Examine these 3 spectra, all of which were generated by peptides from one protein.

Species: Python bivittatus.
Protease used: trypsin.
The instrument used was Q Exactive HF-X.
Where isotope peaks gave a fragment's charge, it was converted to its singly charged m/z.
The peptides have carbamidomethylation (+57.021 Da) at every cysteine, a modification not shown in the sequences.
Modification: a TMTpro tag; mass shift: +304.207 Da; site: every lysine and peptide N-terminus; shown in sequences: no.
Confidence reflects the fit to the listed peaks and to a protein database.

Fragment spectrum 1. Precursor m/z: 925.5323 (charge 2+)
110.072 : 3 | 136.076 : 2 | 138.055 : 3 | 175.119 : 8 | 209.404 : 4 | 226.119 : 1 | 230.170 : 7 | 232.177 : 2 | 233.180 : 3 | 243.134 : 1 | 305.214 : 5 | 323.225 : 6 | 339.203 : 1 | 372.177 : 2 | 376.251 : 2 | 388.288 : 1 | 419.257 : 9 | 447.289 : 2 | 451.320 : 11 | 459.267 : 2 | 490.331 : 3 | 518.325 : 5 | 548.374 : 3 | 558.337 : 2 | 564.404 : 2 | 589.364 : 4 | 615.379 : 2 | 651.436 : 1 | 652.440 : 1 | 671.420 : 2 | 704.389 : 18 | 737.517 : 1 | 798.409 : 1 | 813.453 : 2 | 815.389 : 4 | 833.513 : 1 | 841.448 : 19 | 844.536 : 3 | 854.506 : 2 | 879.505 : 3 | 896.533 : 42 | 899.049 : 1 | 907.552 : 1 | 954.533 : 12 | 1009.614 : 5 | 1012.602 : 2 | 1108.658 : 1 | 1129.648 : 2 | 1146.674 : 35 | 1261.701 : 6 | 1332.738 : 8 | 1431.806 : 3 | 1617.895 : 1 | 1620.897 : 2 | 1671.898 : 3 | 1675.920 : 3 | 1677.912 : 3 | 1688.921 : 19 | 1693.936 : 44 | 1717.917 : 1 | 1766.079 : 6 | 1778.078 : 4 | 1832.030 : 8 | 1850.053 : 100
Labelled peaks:
* 175.119 = y1
* 459.267 = y4
* 558.337 = y5
* 671.420 = y6
* 896.533 = y8
* 1009.614 = y9
* 1146.674 = y10
* 1261.701 = y11
* 1332.738 = y12
* 1431.806 = y13
* 419.257 = b1
* 518.325 = b2
* 589.364 = b3
* 704.389 = b4
* 841.448 = b5
* 954.533 = b6
* 879.505 = y8-17
* 1129.648 = y10-17
* 490.331 = a2
* 813.453 = a5
* 1850.053 = precursor
* 226.119 = internal PQ
* 339.203 = internal IPQ
* 110.072 = imm(H)
* 305.214 = whole tag
First choice: NVADHIPQLVQGVR (99%)

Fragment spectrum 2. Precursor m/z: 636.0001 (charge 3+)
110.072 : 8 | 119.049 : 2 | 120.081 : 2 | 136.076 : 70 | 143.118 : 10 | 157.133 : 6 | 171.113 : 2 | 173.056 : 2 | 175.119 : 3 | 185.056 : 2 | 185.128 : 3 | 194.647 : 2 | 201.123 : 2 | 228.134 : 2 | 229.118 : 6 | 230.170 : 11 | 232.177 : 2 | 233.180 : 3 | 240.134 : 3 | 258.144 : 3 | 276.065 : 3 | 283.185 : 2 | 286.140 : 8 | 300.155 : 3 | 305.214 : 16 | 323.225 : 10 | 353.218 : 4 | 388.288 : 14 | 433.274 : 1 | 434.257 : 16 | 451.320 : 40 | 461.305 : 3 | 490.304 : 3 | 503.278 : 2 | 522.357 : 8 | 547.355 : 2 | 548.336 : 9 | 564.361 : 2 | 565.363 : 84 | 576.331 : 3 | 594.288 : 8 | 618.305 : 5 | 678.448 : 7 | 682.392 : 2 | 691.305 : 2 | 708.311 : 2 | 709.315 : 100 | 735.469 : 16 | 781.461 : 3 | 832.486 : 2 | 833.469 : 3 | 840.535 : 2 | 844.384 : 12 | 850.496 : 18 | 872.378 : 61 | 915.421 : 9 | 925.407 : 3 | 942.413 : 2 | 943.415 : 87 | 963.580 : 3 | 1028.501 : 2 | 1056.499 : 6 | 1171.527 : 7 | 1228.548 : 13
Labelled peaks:
* 451.320 = y1
* 565.363 = y2
* 283.185 = y2(2+)
* 678.448 = y3
* 735.469 = y4
* 850.496 = y5
* 963.580 = y6
* 434.257 = b1
* 594.288 = b2
* 709.315 = b3
* 872.378 = b4
* 943.415 = b5
* 1056.499 = b6
* 1171.527 = b7
* 1228.548 = b8
* 547.355 = y2-18
* 548.336 = y2-17
* 832.486 = y5-18
* 833.469 = y5-17
* 691.305 = b3-18
* 925.407 = b5-18
* 844.384 = a4
* 915.421 = a5
* 1028.501 = a6
* 143.118 = internal GI-28
* 157.133 = internal AI-28
* 171.113 = internal GI
* 173.056 = internal DG
* 185.128 = internal AI
* 201.123 = internal ID-28
* 228.134 = internal IN
* 229.118 = internal ID
* 276.065 = internal CD
* 286.140 = internal IDG
* 300.155 = internal AID
* 136.076 = imm(Y)
* 305.214 = whole tag
First choice: ECDYAIDGINK (99%)

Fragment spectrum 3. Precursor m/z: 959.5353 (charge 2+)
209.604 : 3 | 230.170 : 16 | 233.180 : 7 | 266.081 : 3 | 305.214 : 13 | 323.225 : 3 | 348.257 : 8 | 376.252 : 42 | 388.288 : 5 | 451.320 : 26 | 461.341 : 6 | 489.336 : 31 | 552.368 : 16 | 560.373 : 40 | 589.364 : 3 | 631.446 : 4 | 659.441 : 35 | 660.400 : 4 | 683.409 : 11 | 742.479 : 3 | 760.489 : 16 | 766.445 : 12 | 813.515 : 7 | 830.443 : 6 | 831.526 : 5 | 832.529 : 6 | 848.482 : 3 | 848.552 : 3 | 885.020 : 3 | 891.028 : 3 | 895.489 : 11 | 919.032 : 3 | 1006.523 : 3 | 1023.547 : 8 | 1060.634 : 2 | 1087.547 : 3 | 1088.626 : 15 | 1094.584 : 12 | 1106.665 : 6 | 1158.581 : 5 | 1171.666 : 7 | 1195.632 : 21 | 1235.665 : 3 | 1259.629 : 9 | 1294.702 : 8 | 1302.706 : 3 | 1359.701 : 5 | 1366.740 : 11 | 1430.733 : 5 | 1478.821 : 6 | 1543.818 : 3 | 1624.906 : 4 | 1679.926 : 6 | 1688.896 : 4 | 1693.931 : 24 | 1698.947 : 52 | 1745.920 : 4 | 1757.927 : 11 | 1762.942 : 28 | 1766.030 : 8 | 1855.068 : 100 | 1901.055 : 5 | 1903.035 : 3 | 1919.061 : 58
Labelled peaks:
* 451.320 = y1
* 552.368 = y2
* 683.409 = y3
* 830.443 = y4
* 1087.547 = y6
* 1158.581 = y7
* 1259.629 = y8
* 376.252 = b1
* 489.336 = b2
* 560.373 = b3
* 659.441 = b4
* 760.489 = b5
* 831.526 = b6
* 1088.626 = b8
* 1235.665 = b9
* 766.445 = y4-64
* 895.489 = y5-64
* 1023.547 = y6-64
* 1094.584 = y7-64
* 1195.632 = y8-64
* 1294.702 = y9-64
* 1478.821 = y11-64
* 742.479 = b5-18
* 813.515 = b6-18
* 1171.666 = b9-64
* 1302.706 = b10-64
* 348.257 = a1
* 461.341 = a2
* 631.446 = a4
* 1060.634 = a8
* 305.214 = whole tag
First choice: AIAVTAQEM[Oxidation]MTK (99%)

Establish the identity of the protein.
Talin-2 isoform X1 (TLN2, A0A9F2NHH7).